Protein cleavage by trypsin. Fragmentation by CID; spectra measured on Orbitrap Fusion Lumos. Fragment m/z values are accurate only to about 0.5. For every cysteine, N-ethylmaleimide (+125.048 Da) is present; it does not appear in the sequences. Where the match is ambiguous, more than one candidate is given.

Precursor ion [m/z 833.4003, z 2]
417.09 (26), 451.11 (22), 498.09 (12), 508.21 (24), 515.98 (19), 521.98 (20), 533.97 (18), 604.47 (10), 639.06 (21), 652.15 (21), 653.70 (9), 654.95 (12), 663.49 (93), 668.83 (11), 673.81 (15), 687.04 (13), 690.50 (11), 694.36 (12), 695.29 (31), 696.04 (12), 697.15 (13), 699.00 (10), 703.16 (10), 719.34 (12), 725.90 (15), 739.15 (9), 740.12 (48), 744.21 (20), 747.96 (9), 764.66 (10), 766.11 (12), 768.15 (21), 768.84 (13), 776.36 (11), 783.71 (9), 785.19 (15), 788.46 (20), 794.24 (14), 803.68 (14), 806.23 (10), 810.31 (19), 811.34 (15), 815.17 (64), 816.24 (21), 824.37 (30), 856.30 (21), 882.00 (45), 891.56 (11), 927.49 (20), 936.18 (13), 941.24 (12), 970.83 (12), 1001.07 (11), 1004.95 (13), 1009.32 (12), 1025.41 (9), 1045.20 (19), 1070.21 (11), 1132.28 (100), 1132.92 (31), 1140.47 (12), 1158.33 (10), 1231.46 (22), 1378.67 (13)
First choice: SVTFVSYNEMGYLR [confident, 99%]
PTMs: none
Formula: C75H112N18O23S
Calculated monoisotopic mass: 1664.7868 Da
Precursor error: -0.5 ppm
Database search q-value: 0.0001
Residues the ladder does not order: S1-V2, T3-F4, Y12-R14
Peak assignments:
417.09  b4-H2O
451.11  y3
508.21  y4
515.98  b5-H2O
533.97  b5
639.06  y5
740.12  y12++
766.11  b7-H2O
768.15  y6
824.37  parent-H2O++
882.00  y7
1009.32  b9-H2O
1045.20  y8
1132.28  y9
1158.33  b10
1231.46  y10